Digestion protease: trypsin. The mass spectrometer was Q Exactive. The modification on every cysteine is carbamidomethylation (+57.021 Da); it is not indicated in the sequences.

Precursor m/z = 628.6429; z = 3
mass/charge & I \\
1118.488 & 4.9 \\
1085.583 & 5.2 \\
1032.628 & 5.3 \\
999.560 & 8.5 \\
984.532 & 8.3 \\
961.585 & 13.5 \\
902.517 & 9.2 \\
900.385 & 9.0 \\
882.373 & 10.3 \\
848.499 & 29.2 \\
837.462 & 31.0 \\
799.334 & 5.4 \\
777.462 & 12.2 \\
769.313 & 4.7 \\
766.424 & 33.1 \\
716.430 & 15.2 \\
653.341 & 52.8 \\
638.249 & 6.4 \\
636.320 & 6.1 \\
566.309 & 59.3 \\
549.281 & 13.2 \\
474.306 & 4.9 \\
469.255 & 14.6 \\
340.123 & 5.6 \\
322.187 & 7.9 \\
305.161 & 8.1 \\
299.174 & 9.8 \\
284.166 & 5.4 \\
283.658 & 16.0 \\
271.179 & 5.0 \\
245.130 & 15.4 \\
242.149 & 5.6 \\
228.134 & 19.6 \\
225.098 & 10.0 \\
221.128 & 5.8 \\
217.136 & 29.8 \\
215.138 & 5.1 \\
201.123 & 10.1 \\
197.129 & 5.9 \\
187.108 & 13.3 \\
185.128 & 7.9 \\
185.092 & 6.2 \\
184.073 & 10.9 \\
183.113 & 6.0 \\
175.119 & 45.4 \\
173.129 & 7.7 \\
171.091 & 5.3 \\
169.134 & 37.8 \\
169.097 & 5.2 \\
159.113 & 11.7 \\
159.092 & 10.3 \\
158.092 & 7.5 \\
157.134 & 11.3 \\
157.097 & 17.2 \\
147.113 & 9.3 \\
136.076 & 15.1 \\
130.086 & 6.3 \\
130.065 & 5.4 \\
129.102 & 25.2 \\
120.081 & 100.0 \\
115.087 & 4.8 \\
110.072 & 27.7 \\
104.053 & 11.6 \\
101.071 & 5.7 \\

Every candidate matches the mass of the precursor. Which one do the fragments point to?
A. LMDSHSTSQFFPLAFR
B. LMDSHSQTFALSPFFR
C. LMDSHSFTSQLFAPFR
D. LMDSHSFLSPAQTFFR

Candidate B. Count the b and y ions that match: 3 for A, 14 for B, 3 for C and 4 for D.

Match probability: 0.99
Labelled peaks:
ion	m/z
Q immonium	101.071
M immonium	104.053
H immonium	110.072
F immonium	120.081
int(SP-CO)	157.097
int(AL-CO)	157.134
y1-NH3	158.092
int(LS-CO)	173.129
y1	175.119
int(LS-H2O)	183.113
int(SP)	185.092
int(AL)	185.128
int(LS)	201.123
a2	217.136
int(SH)	225.098
b2	245.130
y4(2+)	283.658
y2-NH3	305.161
y2	322.187
int(DSH)	340.123
y3	469.255
y4-NH3	549.281
y4	566.309
y5-NH3	636.320
y5	653.341
y6	766.424
b7	799.334
y7	837.462
b8-H2O	882.373
b8	900.385
y8	984.532
y9	1085.583
b10	1118.488